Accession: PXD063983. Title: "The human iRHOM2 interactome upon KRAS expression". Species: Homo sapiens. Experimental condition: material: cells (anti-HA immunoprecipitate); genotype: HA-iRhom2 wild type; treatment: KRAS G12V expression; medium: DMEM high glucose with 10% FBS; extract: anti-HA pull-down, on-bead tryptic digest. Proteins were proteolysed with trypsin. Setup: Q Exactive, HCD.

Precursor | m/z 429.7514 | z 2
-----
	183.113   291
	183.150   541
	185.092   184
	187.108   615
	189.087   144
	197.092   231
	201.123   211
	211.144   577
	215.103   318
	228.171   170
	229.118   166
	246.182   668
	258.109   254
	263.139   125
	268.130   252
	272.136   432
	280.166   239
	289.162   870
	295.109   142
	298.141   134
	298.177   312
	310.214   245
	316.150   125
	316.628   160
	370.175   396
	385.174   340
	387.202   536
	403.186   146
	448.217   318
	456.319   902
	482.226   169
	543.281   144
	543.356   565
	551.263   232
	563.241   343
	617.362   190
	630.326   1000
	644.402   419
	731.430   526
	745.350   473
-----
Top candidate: DVTLSPVK (tentative) or ESVSIPVK (speculative) or DVTSLPVK (speculative)
Assignments, assuming the first: a2 (187.11); b2-H2O (197.09); b2 (215.10); y2-H2O (228.17); y2 (246.18); internal LSP-H2O (280.17); b3-H2O (298.14); internal LSP (298.18); b3 (316.15); y5 (543.36); y6 (644.40)